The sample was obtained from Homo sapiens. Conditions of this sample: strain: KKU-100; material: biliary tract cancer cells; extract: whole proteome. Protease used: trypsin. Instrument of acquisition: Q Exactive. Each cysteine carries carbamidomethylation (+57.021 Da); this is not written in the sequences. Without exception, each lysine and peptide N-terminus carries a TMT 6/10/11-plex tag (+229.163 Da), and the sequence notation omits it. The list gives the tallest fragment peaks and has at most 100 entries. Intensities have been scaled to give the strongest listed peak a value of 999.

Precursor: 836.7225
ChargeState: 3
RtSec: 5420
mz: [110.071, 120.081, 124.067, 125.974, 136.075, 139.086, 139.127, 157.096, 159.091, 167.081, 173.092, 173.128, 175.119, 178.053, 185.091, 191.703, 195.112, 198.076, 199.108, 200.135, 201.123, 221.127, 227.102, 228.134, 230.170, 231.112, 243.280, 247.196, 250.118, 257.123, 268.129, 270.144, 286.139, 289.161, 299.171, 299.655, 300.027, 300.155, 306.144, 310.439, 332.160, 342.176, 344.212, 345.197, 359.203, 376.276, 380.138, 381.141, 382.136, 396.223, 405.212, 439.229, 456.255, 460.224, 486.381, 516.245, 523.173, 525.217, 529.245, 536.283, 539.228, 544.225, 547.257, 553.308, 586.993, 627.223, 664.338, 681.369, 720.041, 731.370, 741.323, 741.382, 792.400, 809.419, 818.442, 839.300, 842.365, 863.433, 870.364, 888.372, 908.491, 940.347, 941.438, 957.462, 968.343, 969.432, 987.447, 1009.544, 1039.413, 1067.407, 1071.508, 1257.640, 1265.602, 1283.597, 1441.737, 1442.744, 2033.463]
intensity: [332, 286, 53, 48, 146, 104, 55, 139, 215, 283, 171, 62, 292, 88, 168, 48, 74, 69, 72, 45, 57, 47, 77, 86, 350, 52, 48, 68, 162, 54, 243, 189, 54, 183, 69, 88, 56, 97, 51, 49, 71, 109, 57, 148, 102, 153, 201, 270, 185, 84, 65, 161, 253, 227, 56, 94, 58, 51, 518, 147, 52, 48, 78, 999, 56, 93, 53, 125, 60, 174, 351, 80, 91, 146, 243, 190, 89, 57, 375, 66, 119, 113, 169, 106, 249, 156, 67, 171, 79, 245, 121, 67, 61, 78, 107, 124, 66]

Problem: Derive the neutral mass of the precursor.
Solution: From (m/z − 1.00728) × 3 we get 2507.146 Da.

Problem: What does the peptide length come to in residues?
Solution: Number of residues: 20.

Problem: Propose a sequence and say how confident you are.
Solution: DDS[Phospho]PDEVPSTFTVQQPPPSR (secure)

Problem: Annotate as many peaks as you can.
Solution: 175.119 [y1+]; 359.203 [y3+]; 456.255 [y4+]; 553.308 [y5+]; 681.369 [y6+]; 809.419 [y7+]; 405.212 [y7++]; 908.491 [y8+]; 1009.544 [y9+]; 1257.640 [y11+]; 1441.737 [y13+]; 345.197 [b1+]; 460.224 [b2+]; 627.223 [b3+]; 839.300 [b5+]; 968.343 [b6+]; 1067.407 [b7+]; 342.176 [y3-NH3+]; 439.229 [y4-NH3+]; 536.283 [y5-NH3+]; 664.338 [y6-NH3+]; 792.400 [y7-NH3+]; 529.245 [b3-H3PO4+]; 741.323 [b5-H3PO4+]; 870.364 [b6-H3PO4+]; 969.432 [b7-H3PO4+]; 940.347 [a6+]; 1039.413 [a7+]; 157.096 [internal PS-CO]; 167.081 [internal PS-H2O]; 173.128 [internal TV-CO]; 185.091 [internal PS]; 195.112 [internal PP]; 201.123 [internal TV]; 228.134 [internal VQ]; 257.123 [internal QQ]; 268.129 [internal PST-H2O]; 286.139 [internal PST]; 120.081 [imm F]; 230.170 [cleaved tag]; 1442.744 [y13+ isotope]